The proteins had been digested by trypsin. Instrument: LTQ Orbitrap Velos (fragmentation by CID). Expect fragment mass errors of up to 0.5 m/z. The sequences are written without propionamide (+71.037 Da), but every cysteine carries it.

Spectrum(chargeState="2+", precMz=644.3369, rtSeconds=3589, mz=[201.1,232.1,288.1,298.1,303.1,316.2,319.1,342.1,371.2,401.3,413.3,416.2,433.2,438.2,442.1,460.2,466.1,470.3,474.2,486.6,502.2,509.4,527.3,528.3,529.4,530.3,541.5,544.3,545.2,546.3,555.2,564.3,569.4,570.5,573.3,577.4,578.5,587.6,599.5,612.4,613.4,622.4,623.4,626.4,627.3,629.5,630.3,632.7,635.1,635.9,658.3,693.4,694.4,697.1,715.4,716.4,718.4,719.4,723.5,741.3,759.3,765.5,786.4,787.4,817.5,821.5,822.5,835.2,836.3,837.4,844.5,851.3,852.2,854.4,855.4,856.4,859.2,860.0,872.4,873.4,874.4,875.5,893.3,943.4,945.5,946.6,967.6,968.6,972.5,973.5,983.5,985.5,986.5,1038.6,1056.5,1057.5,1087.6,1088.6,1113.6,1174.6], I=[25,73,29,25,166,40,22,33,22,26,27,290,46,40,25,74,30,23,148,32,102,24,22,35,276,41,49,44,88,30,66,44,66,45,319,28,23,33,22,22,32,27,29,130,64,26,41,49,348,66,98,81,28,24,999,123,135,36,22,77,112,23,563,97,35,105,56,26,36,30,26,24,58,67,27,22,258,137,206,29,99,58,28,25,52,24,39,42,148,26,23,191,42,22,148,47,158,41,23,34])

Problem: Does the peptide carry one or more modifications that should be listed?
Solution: No, there is none to report.

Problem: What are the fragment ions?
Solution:
* 232.1 = y2 +GR
* 303.1 = y3 +A
* 416.2 = y4 +L
* 529.4 = y5 +I
* 658.3 = y6 +E
* 715.4 = y7 +G
* 786.4 = y8 +A
* 972.5 = y9 +W
* 1087.6 = y10 +D
* 1174.6 = y11 +S
* 201.1 = b2 +LS
* 316.2 = b3 +D
* 502.2 = b4 +W
* 573.3 = b5 +A
* 630.3 = b6 +G
* 759.3 = b7 +E
* 872.4 = b8 +I
* 985.5 = b9 +L
* 1056.5 = b10 +A
* 1113.6 = b11 +G
* 298.1 = b3-H2O
* 555.2 = b5-H2O
* 741.3 = b7-H2O
* 854.4 = b8-H2O
* 1038.6 = b10-H2O
* 288.1 = a3
* 474.2 = a4
* 545.2 = a5
* 635.1 = p-H2O²⁺
* 530.3 = y5+i
* 716.4 = y7+i
* 787.4 = y8+i
* 855.4 = b8-H2O+i
* 873.4 = b8+i
* 973.5 = y9+i
* 986.5 = b9+i
* 1057.5 = b10+i
* 1088.6 = y10+i

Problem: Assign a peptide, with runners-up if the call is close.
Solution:
1. LSDWAGEILAGR	0.99

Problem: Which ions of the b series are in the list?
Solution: b2, b3, b4, b5, b6, b7, b8, b9, b10 and b11.

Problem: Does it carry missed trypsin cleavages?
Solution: None.